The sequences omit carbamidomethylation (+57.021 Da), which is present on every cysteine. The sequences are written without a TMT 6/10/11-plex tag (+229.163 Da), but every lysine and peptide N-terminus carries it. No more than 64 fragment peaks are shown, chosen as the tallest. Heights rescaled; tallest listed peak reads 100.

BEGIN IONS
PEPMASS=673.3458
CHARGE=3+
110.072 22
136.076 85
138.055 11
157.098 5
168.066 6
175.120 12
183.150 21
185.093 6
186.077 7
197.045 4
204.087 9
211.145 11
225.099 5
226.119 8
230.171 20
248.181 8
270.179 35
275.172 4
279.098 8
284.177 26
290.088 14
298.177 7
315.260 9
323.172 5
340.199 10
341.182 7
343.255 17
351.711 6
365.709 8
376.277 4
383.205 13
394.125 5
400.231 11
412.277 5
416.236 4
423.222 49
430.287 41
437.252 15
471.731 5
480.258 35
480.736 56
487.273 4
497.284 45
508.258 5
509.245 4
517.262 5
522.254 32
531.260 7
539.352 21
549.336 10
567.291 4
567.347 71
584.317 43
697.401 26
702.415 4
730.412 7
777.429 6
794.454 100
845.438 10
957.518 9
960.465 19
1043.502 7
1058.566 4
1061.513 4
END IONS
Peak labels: 175.120 is y1, 400.231 is y3, 497.284 is y4, 584.317 is y5, 697.401 is y6, 794.454 is y7, 957.518 is y8, 1058.566 is y9, 343.255 is b1, 430.287 is b2, 567.347 is b3, 284.177 is b3^2, 730.412 is b4, 365.709 is b4^2, 845.438 is b5, 423.222 is b5^2, 960.465 is b6, 480.736 is b6^2, 1061.513 is b7, 531.260 is b7^2, 383.205 is y3-17, 480.258 is y4-17, 567.291 is y5-17, 340.199 is y6-18^2, 777.429 is y7-17, 412.277 is b2-18, 549.336 is b3-18, 275.172 is b3-18^2, 471.731 is b6-18^2, 1043.502 is b7-18, 522.254 is b7-18^2, 315.260 is a1, 539.352 is a3, 702.415 is a4, 157.098 is int SP-28, 183.150 is int PL-28, 185.093 is int SP, 211.145 is int PL, 225.099 is int SH, 226.119 is int PQ, 279.098 is int YN(+0.98), 298.177 is int PLS, 323.172 is int PPQ, 394.125 is int YN(+0.98)D, 110.072 is imm. H, 136.076 is imm. Y, 230.171 is whole tag
Peptide: ISHYN(+0.98)DTYPLSPPQR
Confidence: near certain, 99%
Next best: none close
Chemical formula: C88[13C]4H137N22[15N]O28; Intensity explained: 87%; Bond coverage: 13 of 14; Organism: Mus musculus; Measured neutral mass: 2017.016 Da

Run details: The sample originates from Mus musculus.